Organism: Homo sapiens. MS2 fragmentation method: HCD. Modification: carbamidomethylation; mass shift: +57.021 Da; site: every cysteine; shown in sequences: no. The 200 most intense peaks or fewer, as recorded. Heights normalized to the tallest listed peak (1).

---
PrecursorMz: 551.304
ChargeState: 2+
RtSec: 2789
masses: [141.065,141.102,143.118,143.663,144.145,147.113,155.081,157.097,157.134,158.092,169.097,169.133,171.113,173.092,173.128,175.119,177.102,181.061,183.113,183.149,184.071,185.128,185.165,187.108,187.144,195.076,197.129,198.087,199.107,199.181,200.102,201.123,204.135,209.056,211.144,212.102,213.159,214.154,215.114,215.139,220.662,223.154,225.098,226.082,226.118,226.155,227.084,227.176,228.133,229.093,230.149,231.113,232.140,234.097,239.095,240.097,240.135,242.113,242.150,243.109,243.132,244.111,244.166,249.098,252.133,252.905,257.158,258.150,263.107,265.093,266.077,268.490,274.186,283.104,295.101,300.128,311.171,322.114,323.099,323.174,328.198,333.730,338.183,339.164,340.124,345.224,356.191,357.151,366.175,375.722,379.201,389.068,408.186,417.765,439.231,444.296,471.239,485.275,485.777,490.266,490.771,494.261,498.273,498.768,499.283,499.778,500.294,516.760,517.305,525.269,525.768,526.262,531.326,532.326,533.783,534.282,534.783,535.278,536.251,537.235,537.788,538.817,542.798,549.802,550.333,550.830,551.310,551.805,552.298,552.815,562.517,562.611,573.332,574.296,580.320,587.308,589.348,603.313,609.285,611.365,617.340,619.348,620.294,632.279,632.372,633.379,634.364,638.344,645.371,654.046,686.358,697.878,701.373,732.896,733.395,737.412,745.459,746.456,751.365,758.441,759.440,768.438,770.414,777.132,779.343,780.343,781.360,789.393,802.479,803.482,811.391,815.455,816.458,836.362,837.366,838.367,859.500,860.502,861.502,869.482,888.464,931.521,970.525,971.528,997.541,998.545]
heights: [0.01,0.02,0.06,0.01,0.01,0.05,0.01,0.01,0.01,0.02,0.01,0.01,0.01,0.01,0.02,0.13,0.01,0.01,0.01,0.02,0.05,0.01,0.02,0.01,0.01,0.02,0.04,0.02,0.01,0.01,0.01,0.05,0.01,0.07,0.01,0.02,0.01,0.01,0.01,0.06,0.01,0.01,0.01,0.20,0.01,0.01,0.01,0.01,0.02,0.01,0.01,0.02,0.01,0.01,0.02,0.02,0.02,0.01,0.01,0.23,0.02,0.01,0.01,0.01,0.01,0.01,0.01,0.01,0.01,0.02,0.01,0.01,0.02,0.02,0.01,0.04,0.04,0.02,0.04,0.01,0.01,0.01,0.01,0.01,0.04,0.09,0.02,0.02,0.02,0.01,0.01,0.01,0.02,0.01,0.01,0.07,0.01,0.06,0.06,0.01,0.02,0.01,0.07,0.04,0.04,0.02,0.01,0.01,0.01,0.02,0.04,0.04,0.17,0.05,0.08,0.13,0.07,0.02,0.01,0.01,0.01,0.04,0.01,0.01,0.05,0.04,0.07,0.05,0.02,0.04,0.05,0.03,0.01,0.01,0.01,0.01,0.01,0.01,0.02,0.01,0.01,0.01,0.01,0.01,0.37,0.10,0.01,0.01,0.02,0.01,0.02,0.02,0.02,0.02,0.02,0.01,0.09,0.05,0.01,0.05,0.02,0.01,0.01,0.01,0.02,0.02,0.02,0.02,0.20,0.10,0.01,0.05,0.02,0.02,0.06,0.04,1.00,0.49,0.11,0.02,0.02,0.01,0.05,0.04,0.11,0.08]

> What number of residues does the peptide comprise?
Residues: 11.

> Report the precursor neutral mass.
That works out to 1100.593 Da: (m/z − 1.00728) × 2.

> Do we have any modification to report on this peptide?
No reportable modification.

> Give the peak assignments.
internal GL-CO 143.118, y1-NH3 158.092, internal SV-H2O 169.097, internal GL 171.113, y1 175.119, internal SV 187.108, internal LT-CO 187.144, internal LT-H2O 197.129, a2 215.114, internal LT 215.139, b2-H2O 225.098, b2-NH3 226.082, b2-NH3 iso1 227.084, internal GGL 228.133, b2 243.109, b2 iso1 244.111, y2-NH3 257.158, y2 274.186, b3-NH3 283.104, b3 300.128, y3-NH3 328.198, b4-NH3 340.124, y3 345.224, internal QGGL 356.191, b4 357.151, y4 444.296, y10-H2O²⁺ 485.275, y10-H2O²⁺ iso1 485.777, y5 531.326, y5 iso1 532.326, parent-NH3²⁺ 542.798, y6 632.372, y6 iso1 633.379, y7 745.459, y7 iso1 746.456, y8 802.479, y8 iso1 803.482, b9-NH3 811.391, y9 859.500, y9 iso1 860.502, y9 iso2 861.502, y10-NH3 970.525, y10-NH3 iso1 971.528

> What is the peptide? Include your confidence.
1. NQGGLTSVAVR, probability 99%

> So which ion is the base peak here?
m/z 859.500 corresponds to y9, i.e. the last 9 residues (GGLTSVAVR), charge 1+.

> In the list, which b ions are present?
b2, b3 and b4.

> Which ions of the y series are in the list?
y1, y2, y3, y4, y5, y6, y7, y8 and y9.

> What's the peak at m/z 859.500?
The ion at m/z 859.500 is y9, corresponding to the last 9 residues (GGLTSVAVR), charge 1+.